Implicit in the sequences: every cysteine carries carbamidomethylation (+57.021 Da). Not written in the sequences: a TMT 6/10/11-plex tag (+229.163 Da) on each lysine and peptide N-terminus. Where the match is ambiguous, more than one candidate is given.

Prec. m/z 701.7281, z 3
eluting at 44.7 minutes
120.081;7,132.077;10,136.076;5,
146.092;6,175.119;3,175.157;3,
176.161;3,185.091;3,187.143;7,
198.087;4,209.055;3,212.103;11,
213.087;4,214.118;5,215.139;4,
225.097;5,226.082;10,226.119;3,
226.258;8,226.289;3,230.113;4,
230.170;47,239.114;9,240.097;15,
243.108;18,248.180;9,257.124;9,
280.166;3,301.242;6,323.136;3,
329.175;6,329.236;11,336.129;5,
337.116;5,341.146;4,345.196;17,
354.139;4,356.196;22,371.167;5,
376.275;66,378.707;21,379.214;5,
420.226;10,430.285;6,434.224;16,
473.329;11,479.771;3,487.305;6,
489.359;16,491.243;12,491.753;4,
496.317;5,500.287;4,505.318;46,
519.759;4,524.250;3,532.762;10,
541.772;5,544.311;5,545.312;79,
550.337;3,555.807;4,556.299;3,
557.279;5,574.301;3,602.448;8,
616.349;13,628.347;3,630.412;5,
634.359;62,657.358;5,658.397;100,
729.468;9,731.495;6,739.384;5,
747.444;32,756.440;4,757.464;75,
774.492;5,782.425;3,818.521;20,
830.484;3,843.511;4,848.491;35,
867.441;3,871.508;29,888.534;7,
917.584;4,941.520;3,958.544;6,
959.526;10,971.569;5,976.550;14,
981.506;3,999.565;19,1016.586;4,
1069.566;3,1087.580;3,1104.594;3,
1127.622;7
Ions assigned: y1 = 376.275 | y2 = 505.318 | y3 = 634.359 | y4 = 747.444 | y5 = 848.491 | y6 = 976.550 | b1 = 329.236 | b2 = 430.285 | b3 = 545.312 | b4 = 658.397 | b5 = 757.464 | b6 = 871.508 | b7 = 999.565 | b8 = 1127.622 | y2-H2O = 487.305 | y3-H2O = 616.349 | y5-H2O = 830.484 | y6-H2O = 958.544 | y6-NH3 = 959.526 | y6-H2O^2 = 479.771 | y7-NH3 = 1087.580 | a1 = 301.242 | a5 = 729.468 | a6 = 843.511 | a7 = 971.569 | internal TL-CO = 187.143 | internal QT-H2O = 212.103 | internal VN = 214.118 | internal TL = 215.139 | internal QT = 230.113 | internal NQ = 243.108 | internal QQ = 257.124 | internal NQQ = 371.167 | intact tag = 230.170
Proposed sequence: VTDLVNQQQTLEEK (confidence 99%)
Modified residues: only the fixed ones; Theoretical neutral mass: 2102.1625 Da; Precursor error: -0.0 ppm; Intensity explained: 64%; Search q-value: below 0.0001; Protein match: Outer dense fiber protein 2 (ODF2, Q5BJF6); Taxon: Homo sapiens; Measured neutral mass: 2102.162 Da; Order not shown by the fragments: none

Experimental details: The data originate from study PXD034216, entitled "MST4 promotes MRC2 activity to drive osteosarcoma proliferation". The sample was taken from Homo sapiens. Experimental condition: strain: SaOS-2; material: osteosarcoma cells; tmt mix: MST4 overexpression and empty vector control, three replicates each. Proteins were digested with trypsin. Which instrument and fragmentation? Orbitrap Fusion and HCD.